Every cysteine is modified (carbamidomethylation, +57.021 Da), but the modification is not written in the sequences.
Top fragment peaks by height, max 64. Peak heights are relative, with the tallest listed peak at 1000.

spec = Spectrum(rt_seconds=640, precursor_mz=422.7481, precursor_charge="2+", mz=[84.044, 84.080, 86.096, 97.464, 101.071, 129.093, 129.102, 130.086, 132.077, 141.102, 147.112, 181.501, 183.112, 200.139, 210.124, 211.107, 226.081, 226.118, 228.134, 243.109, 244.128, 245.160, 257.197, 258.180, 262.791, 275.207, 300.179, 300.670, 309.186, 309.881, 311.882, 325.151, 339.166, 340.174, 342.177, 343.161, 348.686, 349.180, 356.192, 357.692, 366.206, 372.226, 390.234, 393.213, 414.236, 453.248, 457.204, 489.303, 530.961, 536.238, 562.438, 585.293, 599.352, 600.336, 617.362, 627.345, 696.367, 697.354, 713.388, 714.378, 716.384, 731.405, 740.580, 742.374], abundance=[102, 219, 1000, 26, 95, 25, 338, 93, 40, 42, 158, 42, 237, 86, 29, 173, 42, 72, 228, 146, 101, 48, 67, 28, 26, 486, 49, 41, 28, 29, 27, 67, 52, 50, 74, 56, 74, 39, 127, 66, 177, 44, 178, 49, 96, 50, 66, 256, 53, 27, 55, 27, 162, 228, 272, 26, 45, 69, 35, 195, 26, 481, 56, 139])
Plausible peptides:
  LNQVDKK (confidence 0.99)
Modified residues: none; Molecular formula: C36H65N11O12; Share of listed intensity explained: 80%; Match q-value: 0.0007; Protein: Uncharacterized protein (KIW84_034425, A0A9D5B563); Residues: 152-158; Species: Pisum sativum
Peaks accounted for:
147.112 → y1
275.207 → y2
390.234 → y3
489.303 → y4
617.362 → y5
309.186 → y5^2
731.405 → y6
366.206 → y6^2
228.134 → b2
356.192 → b3
129.102 → y1-H2O
130.086 → y1-NH3
257.197 → y2-H2O
258.180 → y2-NH3
372.226 → y3-H2O
599.352 → y5-H2O
600.336 → y5-NH3
300.179 → y5-H2O^2
300.670 → y5-NH3^2
713.388 → y6-H2O
714.378 → y6-NH3
357.692 → y6-NH3^2
210.124 → b2-H2O
211.107 → b2-NH3
339.166 → b3-NH3
200.139 → a2
414.236 → p-NH3^2
243.109 → internal NQ
244.128 → internal DK
342.177 → internal NQV
343.161 → internal QVD
457.204 → internal NQVD
84.044 → imm(Q-NH3)
84.080 → imm(K-NH3)
86.096 → imm(L/I)
101.071 → imm(Q)

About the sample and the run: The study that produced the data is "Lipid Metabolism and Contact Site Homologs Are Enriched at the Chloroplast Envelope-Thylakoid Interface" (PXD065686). Sample organism: Lathyrus oleraceus. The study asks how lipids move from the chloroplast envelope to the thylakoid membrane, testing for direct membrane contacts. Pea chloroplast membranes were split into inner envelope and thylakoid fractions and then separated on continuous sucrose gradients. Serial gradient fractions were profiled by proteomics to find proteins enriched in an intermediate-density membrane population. Sample details: material: chloroplast membrane fraction; extract: sucrose gradient membrane fraction, in-gel tryptic digest. The protease used was trypsin. Spectrometer: Orbitrap Eclipse.